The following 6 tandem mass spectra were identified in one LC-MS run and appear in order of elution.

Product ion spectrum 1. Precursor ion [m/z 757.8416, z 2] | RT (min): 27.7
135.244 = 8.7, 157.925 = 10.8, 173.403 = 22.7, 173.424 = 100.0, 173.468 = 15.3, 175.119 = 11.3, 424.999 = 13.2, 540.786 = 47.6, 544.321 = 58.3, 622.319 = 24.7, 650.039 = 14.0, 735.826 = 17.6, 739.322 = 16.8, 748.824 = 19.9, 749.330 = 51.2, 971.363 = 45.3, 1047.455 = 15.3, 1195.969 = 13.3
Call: TGC[+58.0055]DGRHADQQIR [90%]
Measured neutral mass: 1513.669 Da
Peak assignments: 175.119 = y1 | 540.786 = y9^2 | 544.321 = y4 | 748.824 = precursor-H2O^2 | 749.330 = precursor-NH3^2 | 971.363 = b9

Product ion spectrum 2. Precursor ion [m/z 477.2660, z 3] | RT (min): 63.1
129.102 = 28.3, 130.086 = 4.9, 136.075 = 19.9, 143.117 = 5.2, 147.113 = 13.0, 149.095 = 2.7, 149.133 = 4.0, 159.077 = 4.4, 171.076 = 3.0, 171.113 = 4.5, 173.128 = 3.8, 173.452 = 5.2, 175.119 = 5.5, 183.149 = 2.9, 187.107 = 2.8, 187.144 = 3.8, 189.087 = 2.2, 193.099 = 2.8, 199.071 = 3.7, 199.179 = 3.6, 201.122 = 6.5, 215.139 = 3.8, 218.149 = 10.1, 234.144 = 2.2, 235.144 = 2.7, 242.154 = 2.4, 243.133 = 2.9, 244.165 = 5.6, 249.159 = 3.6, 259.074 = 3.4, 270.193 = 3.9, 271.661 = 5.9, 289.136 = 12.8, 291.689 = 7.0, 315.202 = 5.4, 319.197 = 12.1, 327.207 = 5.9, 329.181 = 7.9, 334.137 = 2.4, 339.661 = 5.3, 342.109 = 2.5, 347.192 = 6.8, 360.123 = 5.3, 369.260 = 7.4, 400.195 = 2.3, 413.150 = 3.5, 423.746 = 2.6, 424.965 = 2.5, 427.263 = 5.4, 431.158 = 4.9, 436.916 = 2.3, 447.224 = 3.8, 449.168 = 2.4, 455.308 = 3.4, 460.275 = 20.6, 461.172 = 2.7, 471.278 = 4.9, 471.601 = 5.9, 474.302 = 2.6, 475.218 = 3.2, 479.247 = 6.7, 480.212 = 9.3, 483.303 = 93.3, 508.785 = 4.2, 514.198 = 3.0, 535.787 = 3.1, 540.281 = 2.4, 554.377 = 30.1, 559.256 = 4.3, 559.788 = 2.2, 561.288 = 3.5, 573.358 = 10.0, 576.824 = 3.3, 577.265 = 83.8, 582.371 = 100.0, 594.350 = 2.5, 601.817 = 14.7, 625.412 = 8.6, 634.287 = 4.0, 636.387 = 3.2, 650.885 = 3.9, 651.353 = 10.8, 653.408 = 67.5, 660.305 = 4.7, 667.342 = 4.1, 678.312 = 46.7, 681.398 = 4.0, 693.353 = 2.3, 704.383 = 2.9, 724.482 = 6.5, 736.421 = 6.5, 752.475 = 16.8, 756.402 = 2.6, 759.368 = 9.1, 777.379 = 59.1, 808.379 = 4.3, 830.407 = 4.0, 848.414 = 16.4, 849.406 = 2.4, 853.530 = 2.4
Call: RIVNVAVTPC[+58.0055]TAK [90%]
Taxon: Enterocloster hominis
Measured neutral mass: 1428.776 Da
Peak assignments: 129.102 = y1-H2O | 130.086 = y1-NH3 | 143.117 = VA-CO internal | 147.113 = y1 | 171.113 = VA internal | 201.122 = y2-NH3 | 218.149 = y2 | 242.154 = b4^2 | 259.074 = PC[+58.0055] internal | 270.193 = b2 | 289.136 = y5^2 | 291.689 = b5^2 | 319.197 = y3 | 327.207 = b6^2 | 339.661 = y6^2 | 342.109 = TPC[+58.0055]-H2O internal | 360.123 = TPC[+58.0055] internal | 369.260 = b3 | 427.263 = b8^2 | 431.158 = PC[+58.0055]TA internal | 455.308 = a4 | 461.172 = TPC[+58.0055]T internal | 480.212 = y4 | 483.303 = b4 | 554.377 = a5 | 559.256 = y5-H2O | 577.265 = y5 | 582.371 = b5 | 625.412 = a6 | 636.387 = b6-NH3 | 653.408 = b6 | 660.305 = y6-H2O | 678.312 = y6 | 724.482 = a7 | 752.475 = b7 | 759.368 = y7-H2O | 777.379 = y7 | 830.407 = y8-H2O | 848.414 = y8 | 853.530 = b8
Probable co-eluting peptide: ESYIIEAK, 2+, precursor 476.75. Ions: 347.192 = y3 | 460.275 = y4 | 573.358 = y5 | 736.421 = y6

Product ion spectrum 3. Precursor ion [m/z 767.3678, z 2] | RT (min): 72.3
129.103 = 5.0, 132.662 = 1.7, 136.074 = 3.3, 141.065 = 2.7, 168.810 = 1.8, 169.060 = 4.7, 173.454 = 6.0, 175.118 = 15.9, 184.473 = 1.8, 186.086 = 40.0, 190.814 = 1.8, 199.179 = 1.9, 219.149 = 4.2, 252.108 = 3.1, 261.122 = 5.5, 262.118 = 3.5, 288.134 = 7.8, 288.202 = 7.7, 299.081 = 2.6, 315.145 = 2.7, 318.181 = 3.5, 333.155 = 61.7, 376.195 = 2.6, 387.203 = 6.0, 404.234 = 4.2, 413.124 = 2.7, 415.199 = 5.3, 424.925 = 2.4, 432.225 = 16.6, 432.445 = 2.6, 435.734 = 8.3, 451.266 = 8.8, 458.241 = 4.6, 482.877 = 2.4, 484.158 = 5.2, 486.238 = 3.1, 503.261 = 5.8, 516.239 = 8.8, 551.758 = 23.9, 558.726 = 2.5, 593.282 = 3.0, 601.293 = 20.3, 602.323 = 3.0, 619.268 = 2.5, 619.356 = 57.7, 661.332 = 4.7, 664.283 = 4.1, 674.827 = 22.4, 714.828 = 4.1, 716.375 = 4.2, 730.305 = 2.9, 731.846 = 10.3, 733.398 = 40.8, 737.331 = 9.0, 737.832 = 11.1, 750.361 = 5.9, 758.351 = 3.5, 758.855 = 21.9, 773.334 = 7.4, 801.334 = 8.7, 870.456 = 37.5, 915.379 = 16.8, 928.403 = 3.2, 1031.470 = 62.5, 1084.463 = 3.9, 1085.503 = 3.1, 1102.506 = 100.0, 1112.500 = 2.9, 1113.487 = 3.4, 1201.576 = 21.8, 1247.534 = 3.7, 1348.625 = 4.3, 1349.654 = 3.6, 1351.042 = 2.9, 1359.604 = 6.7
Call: ANFVAC[+58.0055]HNPAYIR [90%]
Taxon: [Clostridium] asparagiforme
Measured neutral mass: 1532.721 Da
Peak assignments: 136.074 = immonium Y | 169.060 = b2-NH3 | 175.118 = y1 | 186.086 = b2 | 252.108 = HN internal | 262.118 = NF internal | 288.202 = y2 | 299.081 = C[+58.0055]H internal | 315.145 = b3-H2O | 318.181 = FVA internal | 333.155 = b3 | 413.124 = C[+58.0055]HN internal | 415.199 = b4-NH3 | 432.225 = b4 | 435.734 = y7^2 | 451.266 = y3 | 484.158 = AC[+58.0055]HN internal | 486.238 = b5-NH3 | 503.261 = b5 | 516.239 = y8^2 | 551.758 = y9^2 | 601.293 = y10^2 | 602.323 = y5-NH3 | 619.356 = y5 | 674.827 = y11^2 | 716.375 = y6-NH3 | 731.846 = y12^2 | 733.398 = y6 | 758.855 = precursor-NH3^2 | 773.334 = a7 | 801.334 = b7 | 870.456 = y7 | 915.379 = b8 | 1031.470 = y8 | 1102.506 = y9 | 1201.576 = y10 | 1359.604 = b12

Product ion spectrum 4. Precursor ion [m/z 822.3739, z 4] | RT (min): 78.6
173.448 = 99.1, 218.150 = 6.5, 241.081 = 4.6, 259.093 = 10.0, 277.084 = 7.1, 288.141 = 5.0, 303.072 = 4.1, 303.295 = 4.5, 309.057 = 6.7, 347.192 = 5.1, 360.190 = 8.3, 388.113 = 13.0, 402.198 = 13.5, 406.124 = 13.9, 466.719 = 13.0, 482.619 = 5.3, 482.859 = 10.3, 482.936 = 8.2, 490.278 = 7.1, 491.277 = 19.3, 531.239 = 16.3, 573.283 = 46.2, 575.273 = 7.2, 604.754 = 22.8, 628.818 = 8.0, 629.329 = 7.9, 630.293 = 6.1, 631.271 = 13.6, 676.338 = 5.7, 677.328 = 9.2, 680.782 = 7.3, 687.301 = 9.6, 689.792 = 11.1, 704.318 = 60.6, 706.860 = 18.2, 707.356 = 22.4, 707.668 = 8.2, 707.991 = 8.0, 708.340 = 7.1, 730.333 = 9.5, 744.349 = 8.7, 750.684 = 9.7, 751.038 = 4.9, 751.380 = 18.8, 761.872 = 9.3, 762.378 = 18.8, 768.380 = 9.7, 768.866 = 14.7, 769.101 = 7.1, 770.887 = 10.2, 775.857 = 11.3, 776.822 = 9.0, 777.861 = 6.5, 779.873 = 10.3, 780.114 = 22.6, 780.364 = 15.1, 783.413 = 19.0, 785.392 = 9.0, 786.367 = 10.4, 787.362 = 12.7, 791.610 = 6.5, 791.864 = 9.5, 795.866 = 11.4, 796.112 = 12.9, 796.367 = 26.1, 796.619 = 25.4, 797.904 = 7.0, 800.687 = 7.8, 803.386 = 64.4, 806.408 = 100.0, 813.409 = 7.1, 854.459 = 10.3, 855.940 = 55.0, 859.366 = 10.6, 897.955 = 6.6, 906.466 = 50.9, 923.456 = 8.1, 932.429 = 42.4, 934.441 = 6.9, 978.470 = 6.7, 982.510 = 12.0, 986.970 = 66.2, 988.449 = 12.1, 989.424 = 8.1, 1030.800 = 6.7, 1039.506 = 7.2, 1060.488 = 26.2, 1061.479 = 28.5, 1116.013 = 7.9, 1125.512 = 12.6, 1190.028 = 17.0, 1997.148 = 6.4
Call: [+42.0106]-M[+15.9949]IYSQEVEEM[+15.9949]C[+58.0055]TVAQGVHHGAAPIPEEAK [90%]
Taxon: [Clostridium] asparagiforme
Measured neutral mass: 3285.466 Da
Peak assignments: 218.150 = y2 | 347.192 = y3 | 388.113 = EEM[+15.9949]-H2O internal | 402.198 = b3-CH4SO | 406.124 = EEM[+15.9949] internal | 573.283 = y5 | 628.818 = y12^2 | 706.860 = y14^2 | 707.356 = y14^2 iso1 | 762.378 = y15-NH3^2 | 770.887 = y15^2 | 783.413 = y7 | 806.408 = y16^2 | 854.459 = y8 | 855.940 = y17^2 | 897.955 = y18-NH3^2 | 906.466 = y18^2 | 982.510 = y10 | 986.970 = y19^2 | 1060.488 = y20^2 | 1116.013 = y21-H2O^2

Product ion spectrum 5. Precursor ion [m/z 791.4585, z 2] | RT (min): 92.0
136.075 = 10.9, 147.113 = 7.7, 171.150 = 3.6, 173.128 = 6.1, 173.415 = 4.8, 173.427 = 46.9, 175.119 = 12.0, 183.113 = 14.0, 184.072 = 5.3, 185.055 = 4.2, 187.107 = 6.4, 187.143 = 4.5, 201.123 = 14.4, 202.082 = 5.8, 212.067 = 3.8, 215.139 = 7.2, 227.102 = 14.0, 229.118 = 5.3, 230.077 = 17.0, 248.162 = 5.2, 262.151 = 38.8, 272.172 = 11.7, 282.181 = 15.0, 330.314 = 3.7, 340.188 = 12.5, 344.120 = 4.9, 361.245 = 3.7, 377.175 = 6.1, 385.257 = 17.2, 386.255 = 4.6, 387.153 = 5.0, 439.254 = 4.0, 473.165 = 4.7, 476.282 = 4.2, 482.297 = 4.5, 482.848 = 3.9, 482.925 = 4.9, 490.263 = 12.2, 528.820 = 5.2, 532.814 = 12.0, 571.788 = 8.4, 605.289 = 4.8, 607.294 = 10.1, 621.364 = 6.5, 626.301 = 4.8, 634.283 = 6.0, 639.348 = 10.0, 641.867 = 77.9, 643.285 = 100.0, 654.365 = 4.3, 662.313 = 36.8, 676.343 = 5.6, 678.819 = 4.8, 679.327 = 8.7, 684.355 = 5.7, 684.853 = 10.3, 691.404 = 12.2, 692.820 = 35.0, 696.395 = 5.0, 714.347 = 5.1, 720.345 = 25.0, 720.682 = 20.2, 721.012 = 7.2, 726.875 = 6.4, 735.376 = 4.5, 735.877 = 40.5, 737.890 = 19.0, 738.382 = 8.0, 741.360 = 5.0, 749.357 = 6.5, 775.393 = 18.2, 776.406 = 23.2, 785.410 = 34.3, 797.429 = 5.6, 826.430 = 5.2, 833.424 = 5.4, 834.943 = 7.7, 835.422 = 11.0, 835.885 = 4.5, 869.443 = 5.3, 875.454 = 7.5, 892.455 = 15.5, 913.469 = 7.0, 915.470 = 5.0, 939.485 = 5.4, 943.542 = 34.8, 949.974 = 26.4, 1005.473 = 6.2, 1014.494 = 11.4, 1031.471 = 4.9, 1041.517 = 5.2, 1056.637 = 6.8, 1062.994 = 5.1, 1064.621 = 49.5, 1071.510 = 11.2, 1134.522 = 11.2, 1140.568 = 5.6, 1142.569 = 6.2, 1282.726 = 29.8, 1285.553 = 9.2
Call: VTVPEIPDKEILTK [99%]
Taxon: Enterocloster hominis
Measured neutral mass: 1580.902 Da
Peak assignments: 147.113 = y1 | 173.128 = a2 | 183.113 = b2-H2O | 201.123 = b2 | 248.162 = y2 | 282.181 = b3-H2O | 361.245 = y3 | 528.820 = y9^2 | 621.364 = b6-H2O | 641.867 = y11^2 | 691.404 = y12^2 | 943.542 = y8 | 1056.637 = y9 | 1282.726 = y11
Probable co-eluting peptide: NDNEDDVVSQLTQHHYSITR, 3+, precursor 791.03. Ions: 175.119 = y1 | 230.077 = b2 | 344.120 = b3 | 473.165 = b4 | 476.282 = y4 | 639.348 = y5 | 776.406 = y6 | 913.469 = y7 | 1041.517 = y8 | 1142.569 = y9

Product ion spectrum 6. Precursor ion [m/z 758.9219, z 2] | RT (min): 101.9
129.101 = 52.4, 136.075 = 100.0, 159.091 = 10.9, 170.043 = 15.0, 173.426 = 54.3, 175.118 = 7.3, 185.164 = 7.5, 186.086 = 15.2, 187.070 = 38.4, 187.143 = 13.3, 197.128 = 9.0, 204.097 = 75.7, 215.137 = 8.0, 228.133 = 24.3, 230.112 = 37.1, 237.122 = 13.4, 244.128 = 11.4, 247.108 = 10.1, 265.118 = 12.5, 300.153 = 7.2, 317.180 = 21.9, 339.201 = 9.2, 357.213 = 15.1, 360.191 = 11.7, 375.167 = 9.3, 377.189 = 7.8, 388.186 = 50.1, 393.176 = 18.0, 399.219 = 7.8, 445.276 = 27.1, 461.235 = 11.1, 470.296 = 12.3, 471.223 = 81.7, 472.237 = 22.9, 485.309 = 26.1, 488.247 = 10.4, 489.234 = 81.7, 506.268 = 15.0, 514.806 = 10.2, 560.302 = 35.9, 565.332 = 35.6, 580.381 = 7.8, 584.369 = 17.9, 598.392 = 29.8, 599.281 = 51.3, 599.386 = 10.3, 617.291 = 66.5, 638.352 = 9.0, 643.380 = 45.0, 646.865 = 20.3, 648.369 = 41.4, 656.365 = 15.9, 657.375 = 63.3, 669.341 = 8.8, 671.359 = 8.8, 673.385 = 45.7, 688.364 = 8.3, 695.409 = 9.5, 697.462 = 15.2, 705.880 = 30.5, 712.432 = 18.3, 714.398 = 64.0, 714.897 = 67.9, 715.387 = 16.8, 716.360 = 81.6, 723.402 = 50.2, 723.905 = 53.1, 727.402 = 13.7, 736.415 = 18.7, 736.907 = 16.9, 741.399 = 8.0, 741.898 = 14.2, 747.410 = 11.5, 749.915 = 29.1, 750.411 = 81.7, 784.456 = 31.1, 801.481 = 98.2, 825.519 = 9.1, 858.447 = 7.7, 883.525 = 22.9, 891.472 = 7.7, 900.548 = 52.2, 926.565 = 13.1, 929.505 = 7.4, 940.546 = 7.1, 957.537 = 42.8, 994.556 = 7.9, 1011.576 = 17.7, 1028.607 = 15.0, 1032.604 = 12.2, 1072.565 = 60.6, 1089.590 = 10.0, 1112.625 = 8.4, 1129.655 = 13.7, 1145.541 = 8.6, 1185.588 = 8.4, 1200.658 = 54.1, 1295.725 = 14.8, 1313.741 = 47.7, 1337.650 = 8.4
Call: (-17.03)-QLYTQVKIDKINA [99%]
Measured neutral mass: 1515.829 Da
Peak assignments: 136.075 = immonium Y | 186.086 = y2-H2O | 187.070 = y2-NH3 | 197.128 = a2 | 204.097 = y2 | 228.133 = QV internal | 230.112 = TQ internal | 237.122 = YT-CO internal | 244.128 = DK internal | 247.108 = YT-H2O internal | 265.118 = YT internal | 300.153 = y3-NH3 | 317.180 = y3 | 357.213 = KID internal | 360.191 = a3 | 375.167 = YTQ-H2O internal | 388.186 = b3 | 393.176 = YTQ internal | 445.276 = y4 | 461.235 = a4 | 470.296 = IDKI internal | 471.223 = b4-H2O | 485.309 = KIDK internal | 489.234 = b4 | 514.806 = y9^2 | 560.302 = y5 | 565.332 = y10^2 | 599.281 = b5-H2O | 617.291 = b5 | 638.352 = y11-NH3^2 | 646.865 = y11^2 | 648.369 = b11-H2O^2 | 656.365 = y6-NH3 | 657.375 = b11^2 | 673.385 = y6 | 688.364 = a6 | 705.880 = b12-NH3^2 | 714.398 = b12^2 | 714.897 = b12^2 iso1 | 716.360 = b6 | 749.915 = precursor-H2O^2 | 750.411 = precursor-NH3^2 | 784.456 = y7-NH3 | 801.481 = y7 | 883.525 = y8-NH3 | 900.548 = y8 | 957.537 = b8 | 1011.576 = y9-NH3 | 1028.607 = y9 | 1072.565 = b9 | 1112.625 = y10-NH3 | 1129.655 = y10 | 1200.658 = b10 | 1295.725 = b11-H2O | 1313.741 = b11

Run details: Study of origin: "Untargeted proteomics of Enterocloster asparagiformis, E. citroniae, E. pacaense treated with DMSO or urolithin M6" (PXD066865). Experimental condition: material: cell lysate; treatment: vehicle (DMSO); time: 4 h. The enzyme used for digestion was trypsin. Instrument | Orbitrap Fusion.